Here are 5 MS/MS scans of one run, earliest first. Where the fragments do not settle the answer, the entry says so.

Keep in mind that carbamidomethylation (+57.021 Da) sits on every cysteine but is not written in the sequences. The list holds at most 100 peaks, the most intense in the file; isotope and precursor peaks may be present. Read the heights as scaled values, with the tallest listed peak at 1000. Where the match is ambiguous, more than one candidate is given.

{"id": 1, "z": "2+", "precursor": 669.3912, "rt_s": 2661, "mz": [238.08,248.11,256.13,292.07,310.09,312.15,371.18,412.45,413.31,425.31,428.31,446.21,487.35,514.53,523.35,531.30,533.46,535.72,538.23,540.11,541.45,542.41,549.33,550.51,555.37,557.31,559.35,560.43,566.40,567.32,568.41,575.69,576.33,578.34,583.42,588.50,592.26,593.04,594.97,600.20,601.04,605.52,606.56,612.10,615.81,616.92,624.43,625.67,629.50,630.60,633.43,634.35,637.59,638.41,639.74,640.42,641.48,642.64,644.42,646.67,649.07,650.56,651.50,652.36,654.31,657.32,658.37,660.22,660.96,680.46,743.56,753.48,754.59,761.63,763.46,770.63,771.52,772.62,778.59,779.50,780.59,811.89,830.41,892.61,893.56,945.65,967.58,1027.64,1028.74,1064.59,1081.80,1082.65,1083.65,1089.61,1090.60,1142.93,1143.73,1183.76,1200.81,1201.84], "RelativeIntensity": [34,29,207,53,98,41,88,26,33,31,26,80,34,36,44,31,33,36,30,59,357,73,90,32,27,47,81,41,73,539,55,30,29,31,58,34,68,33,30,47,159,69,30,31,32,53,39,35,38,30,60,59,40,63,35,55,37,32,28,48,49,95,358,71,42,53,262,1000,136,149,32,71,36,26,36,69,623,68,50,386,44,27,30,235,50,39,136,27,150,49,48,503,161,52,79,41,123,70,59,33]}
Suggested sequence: HGDK[Label:13C(6)15N(2)]IVLPVDTK[Label:13C(6)15N(2)]
P(correct): 0.99
Error: -0.5 ppm
Explained intensity: 65%
Bonds covered: 9 of 11
Species: Staphylococcus aureus
Precursor neutral mass: 1336.768 Da
Residues whose order the peaks leave open: P8-V9, T11-K12
Annotation:
m/z 256.13: y2
m/z 292.07: b3-H2O
m/z 310.09: b3
m/z 371.18: y3
m/z 428.31: b4-H2O
m/z 446.21: b4
m/z 531.30: a5
m/z 541.45: b5-H2O
m/z 549.33: y5-H2O
m/z 550.51: y5-H2O isotope
m/z 559.35: b5
m/z 567.32: y5
m/z 568.41: y5 isotope
m/z 601.04: y11++
m/z 640.42: b6-H2O
m/z 658.37: b6
m/z 660.22: parent-H2O++
m/z 680.46: y6
m/z 753.48: b7-H2O
m/z 754.59: b7-H2O isotope
m/z 771.52: b7
m/z 772.62: b7 isotope
m/z 779.50: y7
m/z 780.59: y7 isotope
m/z 892.61: y8
m/z 893.56: y8 isotope
m/z 967.58: b9
m/z 1028.74: y9
m/z 1064.59: b10-H2O
m/z 1082.65: b10
m/z 1083.65: b10 isotope
m/z 1143.73: y10
m/z 1200.81: y11
m/z 1201.84: y11 isotope

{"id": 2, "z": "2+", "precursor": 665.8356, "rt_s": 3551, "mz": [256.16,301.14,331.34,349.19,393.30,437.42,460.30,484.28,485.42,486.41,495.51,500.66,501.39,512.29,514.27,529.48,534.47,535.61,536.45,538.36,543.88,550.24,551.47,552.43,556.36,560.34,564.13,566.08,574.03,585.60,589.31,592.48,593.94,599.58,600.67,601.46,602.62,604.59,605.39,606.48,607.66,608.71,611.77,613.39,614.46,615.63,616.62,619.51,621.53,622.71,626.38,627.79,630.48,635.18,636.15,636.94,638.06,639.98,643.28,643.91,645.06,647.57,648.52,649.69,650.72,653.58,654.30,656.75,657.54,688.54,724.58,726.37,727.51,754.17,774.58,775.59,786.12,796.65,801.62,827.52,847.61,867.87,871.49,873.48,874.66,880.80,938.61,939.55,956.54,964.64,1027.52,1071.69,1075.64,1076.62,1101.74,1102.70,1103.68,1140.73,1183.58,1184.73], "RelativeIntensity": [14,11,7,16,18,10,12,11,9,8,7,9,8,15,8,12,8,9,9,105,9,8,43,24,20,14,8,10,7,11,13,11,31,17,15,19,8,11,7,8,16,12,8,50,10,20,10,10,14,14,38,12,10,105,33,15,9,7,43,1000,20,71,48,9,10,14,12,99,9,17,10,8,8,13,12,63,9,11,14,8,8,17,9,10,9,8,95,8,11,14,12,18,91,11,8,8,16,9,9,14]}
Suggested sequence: [Delta:H(2)C(2)]-TQHYSVEEAIK
P(correct): 0.75
Precursor neutral mass: 1329.657 Da
Annotation:
m/z 538.36: b4-H2O
m/z 556.36: b4
m/z 626.38: b5-NH3
m/z 643.28: b5
m/z 656.75: parent-H2O++
m/z 775.59: y7
m/z 938.61: y8
m/z 939.55: y8 isotope
m/z 1075.64: y9
m/z 1076.62: y9 isotope

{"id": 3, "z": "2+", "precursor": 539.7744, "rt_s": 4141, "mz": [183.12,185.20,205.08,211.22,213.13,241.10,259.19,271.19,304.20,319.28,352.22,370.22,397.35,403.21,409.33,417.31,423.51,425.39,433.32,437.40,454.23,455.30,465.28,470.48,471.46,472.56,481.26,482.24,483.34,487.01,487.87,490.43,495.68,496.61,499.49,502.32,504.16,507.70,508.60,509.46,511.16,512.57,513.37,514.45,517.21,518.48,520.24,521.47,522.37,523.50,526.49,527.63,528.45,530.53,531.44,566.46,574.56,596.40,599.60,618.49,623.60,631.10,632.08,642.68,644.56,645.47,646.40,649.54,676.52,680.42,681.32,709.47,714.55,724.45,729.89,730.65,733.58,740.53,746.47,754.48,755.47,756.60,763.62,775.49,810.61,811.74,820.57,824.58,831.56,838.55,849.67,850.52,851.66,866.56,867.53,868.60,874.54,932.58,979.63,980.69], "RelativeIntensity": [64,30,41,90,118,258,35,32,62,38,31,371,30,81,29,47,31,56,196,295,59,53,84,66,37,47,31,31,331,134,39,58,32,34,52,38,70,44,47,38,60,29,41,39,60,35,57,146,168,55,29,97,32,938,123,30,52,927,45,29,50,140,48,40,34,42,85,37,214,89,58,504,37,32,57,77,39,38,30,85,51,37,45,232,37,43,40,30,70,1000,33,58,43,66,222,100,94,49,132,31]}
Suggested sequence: unidentified
Precursor neutral mass: 1077.534 Da

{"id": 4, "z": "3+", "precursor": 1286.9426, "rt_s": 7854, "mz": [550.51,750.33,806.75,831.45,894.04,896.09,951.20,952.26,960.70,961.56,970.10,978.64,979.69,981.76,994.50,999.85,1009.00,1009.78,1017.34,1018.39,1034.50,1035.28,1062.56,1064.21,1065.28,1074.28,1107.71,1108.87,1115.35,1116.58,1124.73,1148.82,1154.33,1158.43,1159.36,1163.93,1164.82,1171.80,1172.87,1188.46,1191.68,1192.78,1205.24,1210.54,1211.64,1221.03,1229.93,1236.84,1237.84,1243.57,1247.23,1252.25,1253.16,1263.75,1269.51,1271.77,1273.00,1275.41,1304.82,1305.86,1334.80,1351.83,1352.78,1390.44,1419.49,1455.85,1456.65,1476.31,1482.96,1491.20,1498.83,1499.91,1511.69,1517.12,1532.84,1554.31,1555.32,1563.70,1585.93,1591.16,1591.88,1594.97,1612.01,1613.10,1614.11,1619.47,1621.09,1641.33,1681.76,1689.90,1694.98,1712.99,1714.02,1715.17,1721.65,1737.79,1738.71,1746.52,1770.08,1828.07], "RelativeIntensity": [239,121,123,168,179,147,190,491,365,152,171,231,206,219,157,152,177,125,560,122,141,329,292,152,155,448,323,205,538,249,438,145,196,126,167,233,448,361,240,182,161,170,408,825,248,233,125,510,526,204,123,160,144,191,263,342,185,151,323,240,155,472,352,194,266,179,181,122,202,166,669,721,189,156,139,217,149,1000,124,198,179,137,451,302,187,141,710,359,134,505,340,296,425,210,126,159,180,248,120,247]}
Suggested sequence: TEHNHDSQLEINN[Deamidated]EEELLTLFDEEGNEVLYRK
P(correct): 0.50
Competing matches: TEHNHDSQLEIN[Deamidated]NEEELLTLFDEEGNEVLYRK, 0.35
These differ only in where the modification sits.
Species: Staphylococcus aureus
Precursor neutral mass: 3857.806 Da
Annotation under the best match:
m/z 750.33: b19+++ or y12++
m/z 806.75: y13++
m/z 952.26: b16-H2O++
m/z 970.10: y16++
m/z 978.64: y8
m/z 1062.56: b9
m/z 1065.28: b18-H2O++
m/z 1074.28: b18++
m/z 1107.71: y9
m/z 1108.87: y9 isotope
m/z 1124.73: b19++
m/z 1163.93: y19++
m/z 1164.82: y29+++
m/z 1191.68: b10
m/z 1210.54: y30+++
m/z 1236.84: y10
m/z 1304.82: b11
m/z 1305.86: b11 isotope
m/z 1334.80: y22++ or y11-NH3
m/z 1351.83: y11
m/z 1352.78: y11 isotope
m/z 1455.85: y24++
m/z 1498.83: y12
m/z 1499.91: y12 isotope
m/z 1563.70: y26++
m/z 1594.97: y13-NH3
m/z 1612.01: y13
m/z 1613.10: y13 isotope
m/z 1621.09: y27++
m/z 1712.99: y14
m/z 1746.52: y29++
m/z 1770.08: b30-H2O++

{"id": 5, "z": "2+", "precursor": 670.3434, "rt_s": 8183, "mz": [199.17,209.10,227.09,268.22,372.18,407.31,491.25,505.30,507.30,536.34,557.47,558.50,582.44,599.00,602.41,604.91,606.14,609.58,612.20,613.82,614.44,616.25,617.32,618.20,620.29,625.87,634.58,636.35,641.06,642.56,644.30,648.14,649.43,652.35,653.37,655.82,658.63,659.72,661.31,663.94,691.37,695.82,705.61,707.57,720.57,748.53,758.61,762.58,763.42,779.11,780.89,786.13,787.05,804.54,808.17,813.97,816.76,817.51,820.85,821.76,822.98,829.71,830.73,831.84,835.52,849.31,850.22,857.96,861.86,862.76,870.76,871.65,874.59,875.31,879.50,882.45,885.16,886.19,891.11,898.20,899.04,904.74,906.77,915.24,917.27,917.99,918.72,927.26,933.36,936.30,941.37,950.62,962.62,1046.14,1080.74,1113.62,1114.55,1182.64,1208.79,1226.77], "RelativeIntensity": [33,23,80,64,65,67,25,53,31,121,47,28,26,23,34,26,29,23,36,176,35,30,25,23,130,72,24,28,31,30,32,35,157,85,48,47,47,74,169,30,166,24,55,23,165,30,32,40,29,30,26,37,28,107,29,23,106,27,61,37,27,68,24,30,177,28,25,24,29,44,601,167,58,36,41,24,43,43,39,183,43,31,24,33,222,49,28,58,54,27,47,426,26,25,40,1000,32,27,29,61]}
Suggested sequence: none found
Precursor neutral mass: 1338.672 Da

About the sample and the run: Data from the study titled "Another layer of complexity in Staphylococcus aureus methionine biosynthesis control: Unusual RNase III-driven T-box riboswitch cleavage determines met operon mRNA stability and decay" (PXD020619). Sample from Staphylococcus aureus subsp. aureus str. Newman. The peptides come from proteins digested with trypsin. Fragmentation type: CID. The fragment scans are low resolution (about ±0.5 m/z).